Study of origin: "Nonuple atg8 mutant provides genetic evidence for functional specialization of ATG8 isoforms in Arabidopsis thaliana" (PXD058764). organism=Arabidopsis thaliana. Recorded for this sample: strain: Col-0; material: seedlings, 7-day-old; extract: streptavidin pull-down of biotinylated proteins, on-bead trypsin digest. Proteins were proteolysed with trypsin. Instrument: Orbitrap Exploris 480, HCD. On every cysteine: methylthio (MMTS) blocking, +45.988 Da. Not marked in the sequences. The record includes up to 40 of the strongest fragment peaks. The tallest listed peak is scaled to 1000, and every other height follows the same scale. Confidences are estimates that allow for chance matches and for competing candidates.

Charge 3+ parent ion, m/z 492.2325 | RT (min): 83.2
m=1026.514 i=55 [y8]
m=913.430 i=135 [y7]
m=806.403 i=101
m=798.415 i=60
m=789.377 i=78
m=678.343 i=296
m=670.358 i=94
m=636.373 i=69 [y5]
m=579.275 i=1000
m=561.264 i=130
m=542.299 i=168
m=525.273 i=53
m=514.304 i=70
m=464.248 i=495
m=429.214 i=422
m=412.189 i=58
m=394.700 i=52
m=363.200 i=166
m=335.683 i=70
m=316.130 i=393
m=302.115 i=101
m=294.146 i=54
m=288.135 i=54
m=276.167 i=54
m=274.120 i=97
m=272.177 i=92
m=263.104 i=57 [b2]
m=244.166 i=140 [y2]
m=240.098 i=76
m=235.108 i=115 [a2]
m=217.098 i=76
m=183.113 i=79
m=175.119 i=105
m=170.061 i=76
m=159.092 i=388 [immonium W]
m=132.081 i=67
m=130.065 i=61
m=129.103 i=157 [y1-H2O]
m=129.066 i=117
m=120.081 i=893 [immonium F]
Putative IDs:
- FDWLCQTYKPK | almost certain, 99%
Elemental formula: C69H99N15O17S2
Precursor mass error: -1.9 ppm
Cleavages seen: 5 of 10
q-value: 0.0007
Source protein: Obg-like ATPase 1 (YchF1, Q9SA73)
Position in protein: 73-83
Taxon: Arabidopsis thaliana